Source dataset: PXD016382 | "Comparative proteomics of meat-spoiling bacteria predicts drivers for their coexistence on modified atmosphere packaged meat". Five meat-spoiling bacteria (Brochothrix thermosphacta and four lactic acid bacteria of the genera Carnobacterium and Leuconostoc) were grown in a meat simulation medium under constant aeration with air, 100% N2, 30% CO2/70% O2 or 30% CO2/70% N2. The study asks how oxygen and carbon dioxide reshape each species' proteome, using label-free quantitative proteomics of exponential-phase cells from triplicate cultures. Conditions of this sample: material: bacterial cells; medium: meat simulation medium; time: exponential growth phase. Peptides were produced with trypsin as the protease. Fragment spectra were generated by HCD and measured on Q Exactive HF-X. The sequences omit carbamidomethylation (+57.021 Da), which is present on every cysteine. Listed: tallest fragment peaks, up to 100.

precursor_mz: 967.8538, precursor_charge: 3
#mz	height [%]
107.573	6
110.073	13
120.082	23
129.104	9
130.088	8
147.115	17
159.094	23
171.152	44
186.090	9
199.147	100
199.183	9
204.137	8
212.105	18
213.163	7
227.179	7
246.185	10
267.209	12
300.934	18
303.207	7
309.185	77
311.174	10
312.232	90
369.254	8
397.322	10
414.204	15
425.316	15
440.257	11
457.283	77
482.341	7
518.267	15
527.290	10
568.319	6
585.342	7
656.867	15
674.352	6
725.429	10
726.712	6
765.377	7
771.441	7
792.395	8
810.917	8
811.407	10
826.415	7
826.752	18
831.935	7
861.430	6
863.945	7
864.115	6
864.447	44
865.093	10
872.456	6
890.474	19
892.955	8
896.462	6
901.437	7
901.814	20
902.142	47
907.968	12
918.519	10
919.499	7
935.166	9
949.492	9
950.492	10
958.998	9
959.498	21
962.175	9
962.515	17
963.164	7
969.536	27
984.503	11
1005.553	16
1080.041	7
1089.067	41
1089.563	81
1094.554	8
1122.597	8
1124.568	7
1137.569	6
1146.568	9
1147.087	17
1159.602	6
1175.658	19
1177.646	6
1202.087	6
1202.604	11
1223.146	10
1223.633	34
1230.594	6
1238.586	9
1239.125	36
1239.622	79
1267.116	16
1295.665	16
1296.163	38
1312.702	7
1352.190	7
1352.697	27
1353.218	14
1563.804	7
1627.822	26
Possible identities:
  VVILGQDPYHGPNQAHGLSFSVQPNVK (confidence 0.99)
Modifications: none
Precursor error: +15.9 ppm
Matched intensity: 60%
Source protein: Uracil-DNA glycosylase (ung, A0AAW9JPT5)
Taxon: Carnobacterium maltaromaticum
Observed mass: 2900.540 Da
Peaks accounted for: imm H at 110.073; imm F at 120.082; y1-H2O at 129.104; y1-NH3 at 130.088; y1 at 147.115; a2 at 171.152; GQ internal at 186.090; b2 at 199.147; IL-CO internal at 199.183; PN internal at 212.105; VI internal at 213.163; IL internal at 227.179; y2 at 246.185; PNV internal at 311.174; b3 at 312.232; a4 at 397.322; LGQD internal at 414.204; b4 at 425.316; y4-NH3 at 440.257; y4 at 457.283; b5 at 482.341; y5-NH3 at 568.319; y5 at 585.342; y12++ at 656.867; b7 at 725.429; y7 at 771.441; b16++ at 863.945; y24+++ at 864.115; y17++ at 890.474; y8 at 918.519; y18-NH3++ at 950.492; y18++ at 958.998; prec-NH3+++ at 962.175; prec-NH3+++ iso1 at 962.515; y9 at 1005.553; y20-H2O++ at 1080.041; y20++ at 1089.067; y20++ iso1 at 1089.563; b10 at 1122.597; y21-H2O++ at 1137.569; y21++ at 1146.568; y11 at 1175.658; y22-NH3++ at 1202.087; b23++ at 1223.146; y23-NH3++ at 1230.594; y23++ at 1239.125; y23++ iso1 at 1239.622; y24++ at 1295.665; y24++ iso1 at 1296.163; y12 at 1312.702; y25++ at 1352.190